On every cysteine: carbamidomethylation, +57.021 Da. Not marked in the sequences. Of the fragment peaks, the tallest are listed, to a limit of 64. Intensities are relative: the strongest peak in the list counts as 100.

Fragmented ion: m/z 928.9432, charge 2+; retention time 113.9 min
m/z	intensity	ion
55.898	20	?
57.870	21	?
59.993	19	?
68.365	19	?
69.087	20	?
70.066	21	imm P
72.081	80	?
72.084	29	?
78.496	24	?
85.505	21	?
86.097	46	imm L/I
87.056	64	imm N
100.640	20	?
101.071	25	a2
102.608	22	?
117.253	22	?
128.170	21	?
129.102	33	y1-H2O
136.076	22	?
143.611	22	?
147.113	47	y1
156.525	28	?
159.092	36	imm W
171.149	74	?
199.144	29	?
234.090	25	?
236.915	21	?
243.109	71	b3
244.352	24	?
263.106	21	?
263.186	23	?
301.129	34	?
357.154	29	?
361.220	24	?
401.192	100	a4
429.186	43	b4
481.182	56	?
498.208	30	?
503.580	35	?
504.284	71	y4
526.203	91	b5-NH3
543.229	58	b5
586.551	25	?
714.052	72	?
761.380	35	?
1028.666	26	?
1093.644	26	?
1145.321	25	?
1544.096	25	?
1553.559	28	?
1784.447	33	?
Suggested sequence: GANWNPLDWANNPM(ox)LK
Match confidence: highly likely
Other contenders: none close
PTMs: oxidation on M14; Calculated monoisotopic mass: 1855.8676 Da; Intensity explained: 39%; Backbone bonds with an ion: 5 of 15; Observed mass: 1855.872 Da; Residues the ladder does not order: G1-N3, P6-N12, P13-L15

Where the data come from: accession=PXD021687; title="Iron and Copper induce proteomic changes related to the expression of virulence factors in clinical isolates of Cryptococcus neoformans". In terms of species, the sample is from Cryptococcus neoformans VNI. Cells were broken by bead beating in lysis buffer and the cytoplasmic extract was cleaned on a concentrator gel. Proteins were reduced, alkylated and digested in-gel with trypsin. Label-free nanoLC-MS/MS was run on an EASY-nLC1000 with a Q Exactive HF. Experimental condition: strain: clinical isolate 2807 (VNI); material: cytoplasmic protein extract of yeast cells; medium: minimal medium. Proteins were cut into peptides with trypsin. The instrument used was Q Exactive HF.